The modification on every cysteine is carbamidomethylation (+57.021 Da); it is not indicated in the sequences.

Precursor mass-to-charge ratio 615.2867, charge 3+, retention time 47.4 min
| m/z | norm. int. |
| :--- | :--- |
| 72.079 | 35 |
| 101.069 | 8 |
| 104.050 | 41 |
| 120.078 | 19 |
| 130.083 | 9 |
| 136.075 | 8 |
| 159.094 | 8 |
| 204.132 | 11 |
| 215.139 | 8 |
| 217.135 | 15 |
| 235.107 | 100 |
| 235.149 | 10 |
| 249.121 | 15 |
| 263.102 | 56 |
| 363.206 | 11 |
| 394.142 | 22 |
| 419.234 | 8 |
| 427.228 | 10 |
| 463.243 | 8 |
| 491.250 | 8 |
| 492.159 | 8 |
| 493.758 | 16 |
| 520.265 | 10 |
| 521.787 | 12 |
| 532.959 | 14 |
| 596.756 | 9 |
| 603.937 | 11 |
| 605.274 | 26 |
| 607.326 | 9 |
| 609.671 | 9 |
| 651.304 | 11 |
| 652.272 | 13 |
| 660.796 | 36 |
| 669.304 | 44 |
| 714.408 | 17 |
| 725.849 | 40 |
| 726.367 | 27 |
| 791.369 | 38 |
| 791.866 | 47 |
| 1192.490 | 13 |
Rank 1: DFMIQGGDFDKGNGTGGK [highly likely]
Monoisotopic mass: 1842.8207 Da; Precursor error: +9.5 ppm; Matched intensity: 56%; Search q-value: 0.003; Protein: Peptidyl-prolyl cis-trans isomerase (L484_017475, W9QW97); Precursor neutral mass: 1842.838 Da; Residues whose order the peaks leave open: D1-F2, G6-G16, G17-K18
Ion assignments:
ion	m/z
imm M	104.050
y2	204.132
a2	235.107
b2	263.102
b3	394.142
y13²⁺	605.274
y14-NH3²⁺	660.796
y14²⁺	669.304
y15²⁺	725.849
y16²⁺	791.369
y16²⁺+i	791.866

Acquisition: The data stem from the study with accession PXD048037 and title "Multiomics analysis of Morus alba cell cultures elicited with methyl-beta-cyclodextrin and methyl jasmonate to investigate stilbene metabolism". Biological source: Morus alba. Sample conditions: material: suspension culture cells; extract: total protein, phenol extraction, tryptic digest. Proteolysis was carried out with trypsin. Mass spectrometer: 6550 iFunnel Q-TOF LC/MS. Fragmentation method: CID.